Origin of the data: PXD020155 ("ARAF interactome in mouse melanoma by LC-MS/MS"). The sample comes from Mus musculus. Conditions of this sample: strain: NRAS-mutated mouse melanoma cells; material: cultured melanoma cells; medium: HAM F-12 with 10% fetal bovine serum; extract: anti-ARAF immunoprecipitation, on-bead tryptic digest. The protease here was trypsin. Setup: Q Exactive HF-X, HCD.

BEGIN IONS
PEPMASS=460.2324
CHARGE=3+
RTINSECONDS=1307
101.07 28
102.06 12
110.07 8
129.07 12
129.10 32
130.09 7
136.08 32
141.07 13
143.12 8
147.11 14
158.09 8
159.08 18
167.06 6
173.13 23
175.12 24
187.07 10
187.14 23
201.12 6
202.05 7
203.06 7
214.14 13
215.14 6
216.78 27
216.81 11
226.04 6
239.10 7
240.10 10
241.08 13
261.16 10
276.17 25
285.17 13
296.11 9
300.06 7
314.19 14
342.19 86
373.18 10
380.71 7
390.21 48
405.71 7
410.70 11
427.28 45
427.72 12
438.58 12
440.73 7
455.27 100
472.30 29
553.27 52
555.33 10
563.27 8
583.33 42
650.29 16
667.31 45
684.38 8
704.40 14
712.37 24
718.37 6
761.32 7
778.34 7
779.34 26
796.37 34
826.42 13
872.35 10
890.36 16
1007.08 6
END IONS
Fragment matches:
175.12  y1 +R
276.17  y2 +T
390.21  y3 +N
553.27  y4 +Y
667.31  y5 +N
796.37  y6 +E
285.17  b2 +RQ
342.19  b3 +G
455.27  b4 +L
583.33  b5 +Q
712.37  b6 +E
826.42  b7 +N
158.09  y1-NH3
373.18  y3-NH3
650.29  y5-NH3
779.34  y6-NH3
314.19  a3
427.28  a4
555.33  a5
684.38  a6
101.07  Q immonium
102.06  E immonium
136.08  Y immonium
Putative peptide: RQGLQENYNTR (confidence 0.99)
Calculated mass: 1377.6749 Da
Precursor mass error: +0.3 ppm
Bond coverage: 9 of 10
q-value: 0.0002
From protein: General transcription factor II-I repeat domain-containing protein 1 (Gtf2ird1, Q9JI57)
Measured neutral mass: 1377.675 Da